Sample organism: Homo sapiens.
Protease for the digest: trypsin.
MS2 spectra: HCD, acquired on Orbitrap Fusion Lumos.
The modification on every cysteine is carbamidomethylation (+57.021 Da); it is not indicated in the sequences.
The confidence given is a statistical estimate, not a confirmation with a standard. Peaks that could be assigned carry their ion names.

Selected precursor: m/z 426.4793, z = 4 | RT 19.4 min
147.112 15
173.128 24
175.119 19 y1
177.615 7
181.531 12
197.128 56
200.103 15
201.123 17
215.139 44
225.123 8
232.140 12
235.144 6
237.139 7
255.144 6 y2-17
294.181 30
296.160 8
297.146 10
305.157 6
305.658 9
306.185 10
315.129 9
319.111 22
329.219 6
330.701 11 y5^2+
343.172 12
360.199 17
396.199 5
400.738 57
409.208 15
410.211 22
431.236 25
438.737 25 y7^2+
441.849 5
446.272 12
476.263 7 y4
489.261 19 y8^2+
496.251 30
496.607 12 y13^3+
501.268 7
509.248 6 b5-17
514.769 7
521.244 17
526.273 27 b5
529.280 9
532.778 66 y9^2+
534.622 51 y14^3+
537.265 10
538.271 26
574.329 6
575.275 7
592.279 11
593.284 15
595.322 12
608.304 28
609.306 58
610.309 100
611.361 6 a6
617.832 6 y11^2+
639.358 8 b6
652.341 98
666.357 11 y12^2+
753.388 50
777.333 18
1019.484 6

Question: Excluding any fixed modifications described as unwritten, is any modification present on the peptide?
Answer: Yes, it carries dimethylation on R11.

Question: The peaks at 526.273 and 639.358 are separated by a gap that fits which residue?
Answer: The distance between the peaks is 113.085, which fits the residue mass of leucine or isoleucine (L/I), 113.084.

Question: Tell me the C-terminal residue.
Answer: R = arginine.

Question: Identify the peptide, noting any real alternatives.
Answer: TNRPGISTTDR[+28.0313]GFPR
Est. probability: 0.90

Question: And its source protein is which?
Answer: Polyadenylate-binding protein 2 (PABPN1, Q86U42), residues 249 to 263 (other genes whose proteins hold it: 1).